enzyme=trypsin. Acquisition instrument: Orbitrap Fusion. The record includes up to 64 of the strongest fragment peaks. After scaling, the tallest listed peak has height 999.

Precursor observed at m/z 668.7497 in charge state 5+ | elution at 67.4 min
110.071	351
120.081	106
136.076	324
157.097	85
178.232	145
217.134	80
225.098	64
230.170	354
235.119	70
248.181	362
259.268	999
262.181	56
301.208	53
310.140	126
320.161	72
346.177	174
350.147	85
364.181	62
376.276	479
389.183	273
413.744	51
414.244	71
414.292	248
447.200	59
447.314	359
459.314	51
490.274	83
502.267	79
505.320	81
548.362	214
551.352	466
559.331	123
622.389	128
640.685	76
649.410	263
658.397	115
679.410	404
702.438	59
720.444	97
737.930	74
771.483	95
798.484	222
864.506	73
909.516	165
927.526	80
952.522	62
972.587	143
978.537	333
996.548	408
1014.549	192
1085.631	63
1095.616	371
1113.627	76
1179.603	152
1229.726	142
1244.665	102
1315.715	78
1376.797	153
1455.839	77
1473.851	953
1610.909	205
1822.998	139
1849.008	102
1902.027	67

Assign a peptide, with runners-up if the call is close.
(tmt)-AIHAGFTSVMIDASHHPFEENVATTAK(tmt) [0.99]

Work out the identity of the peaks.
110.071,imm(H)
120.081,imm(F)
230.170,cleaved tag
301.208,b1
376.276,y1
413.744,b6^2
414.292,b2
447.314,y2
548.362,y3
551.352,b3
622.389,b4
649.410,y4
679.410,b5
702.438,y5-H2O
720.444,y5
909.516,b7-H2O
927.526,b7
996.548,b8-H2O
1085.631,a9
1095.616,b9-H2O
1113.627,b9
1244.665,b10

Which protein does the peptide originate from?
Probable fructose-bisphosphate aldolase (fbaA, P13243), residues 96 to 122.

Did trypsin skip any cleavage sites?
Zero.

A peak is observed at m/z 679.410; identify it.
The identity of the m/z 679.410 peak is b5: the first 5 residues (AIHAG), charge 1+.